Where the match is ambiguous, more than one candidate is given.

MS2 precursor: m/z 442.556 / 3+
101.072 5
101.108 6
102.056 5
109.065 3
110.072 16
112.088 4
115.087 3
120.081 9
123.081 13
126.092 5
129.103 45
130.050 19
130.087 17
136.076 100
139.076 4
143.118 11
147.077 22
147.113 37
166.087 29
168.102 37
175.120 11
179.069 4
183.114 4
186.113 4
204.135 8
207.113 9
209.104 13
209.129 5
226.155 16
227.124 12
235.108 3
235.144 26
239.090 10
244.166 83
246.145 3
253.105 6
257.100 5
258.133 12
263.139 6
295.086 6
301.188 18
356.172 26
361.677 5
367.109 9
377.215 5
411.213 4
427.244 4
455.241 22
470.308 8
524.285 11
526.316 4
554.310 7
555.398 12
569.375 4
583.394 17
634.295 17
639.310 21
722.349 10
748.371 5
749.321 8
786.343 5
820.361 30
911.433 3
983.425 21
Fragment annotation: y(1) +K = 147.113, y(2) +P = 244.166, b(2) +VY = 263.139, y(1)-H2O = 129.103, y(1)-NH3 = 130.087, y(2)-H2O = 226.155, a(2) = 235.144, imm Q = 101.072, imm K = 101.108, imm R-NH3 = 112.088, imm Y = 136.076
Potential peptides:
  VYADAYRQDPK, probability 90%
Formula: C59H88N16O19 | Calculated monoisotopic mass: 1324.6412 Da | Bonds covered: 3 of 10 | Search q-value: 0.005 | Source protein: Protein HflC (hflC, A0A0K2GHW4) | Residues: 240-250 | Protein's organism: Nitrospira moscoviensis | Observed mass: 1324.646 Da
Another precursor seems to contribute: VM[Oxidation]DFTTR/2 at m/z 443.21, with y(1) = 175.120, y(3) = 377.215, y(4) = 524.285, y(5) = 639.310, y(6) = 786.343

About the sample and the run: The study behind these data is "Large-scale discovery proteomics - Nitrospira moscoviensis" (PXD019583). Material from Nitrospira moscoviensis was analysed. Sample conditions: strain: M-1; genome: NZ_CP011801.1; material: cells; medium: NOB mineral salts medium with nitrite; setting: membrane bioreactor, steady state; extract: membrane protein fraction (DDM solubilised). Proteins were digested with trypsin. Data acquired on Q Exactive.